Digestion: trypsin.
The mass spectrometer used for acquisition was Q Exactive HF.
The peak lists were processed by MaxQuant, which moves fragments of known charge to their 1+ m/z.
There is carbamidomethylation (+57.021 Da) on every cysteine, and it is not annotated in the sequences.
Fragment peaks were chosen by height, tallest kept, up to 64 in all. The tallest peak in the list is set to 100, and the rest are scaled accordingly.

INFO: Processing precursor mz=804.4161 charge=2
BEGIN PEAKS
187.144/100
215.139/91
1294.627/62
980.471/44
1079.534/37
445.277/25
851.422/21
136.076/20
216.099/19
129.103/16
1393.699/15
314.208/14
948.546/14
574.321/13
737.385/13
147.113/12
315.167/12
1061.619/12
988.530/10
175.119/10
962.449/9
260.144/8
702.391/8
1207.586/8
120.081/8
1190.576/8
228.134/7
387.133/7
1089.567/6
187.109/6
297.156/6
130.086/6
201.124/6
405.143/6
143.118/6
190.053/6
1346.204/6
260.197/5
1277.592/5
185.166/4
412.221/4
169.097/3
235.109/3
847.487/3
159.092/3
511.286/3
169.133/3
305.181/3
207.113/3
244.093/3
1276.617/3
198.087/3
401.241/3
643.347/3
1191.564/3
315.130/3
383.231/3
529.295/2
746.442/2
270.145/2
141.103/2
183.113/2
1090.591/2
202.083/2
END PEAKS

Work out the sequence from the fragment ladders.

The precursor ion (m/z 804.4161, charge 2+) has a neutral mass of 1606.818 Da.

We read the y series from the C-terminus, starting from water plus a proton (19.018):
y1 147.113: +128.095 = K
y2 260.197: +113.084 = L/I
y4 445.277: +185.080 = a gap that fits A + N, or G + Q (order open)
y5 574.321: +129.044 = E
y6 737.385: +163.064 = Y
y7 851.422: +114.037 = N
y8 980.471: +129.049 = E
y9 1079.534: +99.063 = V
y10 1207.586: +128.052 = Q
y11 1294.627: +87.041 = S
y12 1393.699: +99.072 = V
End of the y ladder to MH+: 214.13 = a gap that fits L/I + T (order open)

b ladder from the N-terminus, baseline proton = 1.007:
b2 215.139: +214.132 = a gap that fits L/I + T (order open)
b3 314.208: +99.069 = V
b4 401.241: +87.033 = S
b5 529.295: +128.054 = Q

So far the sequence reads (214.132 Da)VSQVENYE(185.080 Da)LK, with masses in place of the unread parts. L = Leu or Ile.

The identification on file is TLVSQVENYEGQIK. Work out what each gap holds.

214.132: TL, 214.132 by calculation
185.080: GQ, 185.080 by calculation
Peptide mass: 1606.820 Da (calculated).

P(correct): 99%
Matched peaks: 129.10 (y1-H2O) | 130.09 (y1-NH3) | 136.08 (Y immonium) | 147.11 (y1) | 169.10 (int VS-H2O) | 187.11 (int VS) | 187.14 (a2) | 198.09 (int SQ-H2O) | 215.14 (b2) | 216.10 (int SQ) | 228.13 (int QV) | 244.09 (int EN) | 260.20 (y2) | 297.16 (int VSQ-H2O) | 314.21 (b3) | 315.13 (int EGQ) | 315.17 (int VSQ) | 383.23 (b4-H2O) | 401.24 (b4) | 445.28 (y4) | 511.29 (b5-H2O) | 529.30 (b5) | 574.32 (y5) | 737.39 (y6) | 851.42 (y7) | 980.47 (y8) | 1079.53 (y9) | 1190.58 (y10-NH3) | 1207.59 (y10) | 1276.62 (y11-H2O) | 1277.59 (y11-NH3) | 1294.63 (y11) | 1393.70 (y12)